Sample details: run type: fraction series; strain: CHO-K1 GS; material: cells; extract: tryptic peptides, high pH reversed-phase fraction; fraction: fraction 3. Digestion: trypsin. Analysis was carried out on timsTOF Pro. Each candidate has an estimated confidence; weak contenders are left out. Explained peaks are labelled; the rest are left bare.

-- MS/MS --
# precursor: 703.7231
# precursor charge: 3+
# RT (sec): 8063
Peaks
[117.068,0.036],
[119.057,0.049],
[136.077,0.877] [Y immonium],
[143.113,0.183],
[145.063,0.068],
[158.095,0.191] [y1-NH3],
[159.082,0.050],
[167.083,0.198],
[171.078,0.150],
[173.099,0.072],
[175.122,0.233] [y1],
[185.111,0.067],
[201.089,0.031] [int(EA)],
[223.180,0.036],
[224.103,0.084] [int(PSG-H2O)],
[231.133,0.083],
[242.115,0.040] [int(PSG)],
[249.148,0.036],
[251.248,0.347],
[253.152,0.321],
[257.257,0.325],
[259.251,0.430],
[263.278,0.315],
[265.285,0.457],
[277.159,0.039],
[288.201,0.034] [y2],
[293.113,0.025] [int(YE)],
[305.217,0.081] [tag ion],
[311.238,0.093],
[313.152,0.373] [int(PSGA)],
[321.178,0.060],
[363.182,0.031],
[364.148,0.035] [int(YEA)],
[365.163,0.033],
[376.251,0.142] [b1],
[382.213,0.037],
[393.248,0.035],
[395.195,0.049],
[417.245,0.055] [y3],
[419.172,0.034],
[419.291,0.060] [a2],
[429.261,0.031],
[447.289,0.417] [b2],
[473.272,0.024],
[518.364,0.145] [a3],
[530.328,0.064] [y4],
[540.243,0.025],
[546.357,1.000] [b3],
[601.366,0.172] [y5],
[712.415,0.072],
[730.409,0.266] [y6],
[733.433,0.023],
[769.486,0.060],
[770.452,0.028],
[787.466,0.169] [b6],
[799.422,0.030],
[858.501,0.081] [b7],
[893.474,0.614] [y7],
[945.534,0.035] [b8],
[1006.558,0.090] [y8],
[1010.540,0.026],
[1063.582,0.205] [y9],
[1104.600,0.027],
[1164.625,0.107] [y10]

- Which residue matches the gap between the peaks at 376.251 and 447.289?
  The interval measures 71.038 and matches alanine (A), residue mass 71.037.

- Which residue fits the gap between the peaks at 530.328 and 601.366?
  The residue mass of alanine (A) is 71.037, which matches the gap of 71.038.

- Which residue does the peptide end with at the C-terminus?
  R (arginine).

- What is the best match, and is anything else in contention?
  [TMTpro]-AAVPSGASTGIYEALELR
P(correct): 99%

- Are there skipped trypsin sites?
  It has none.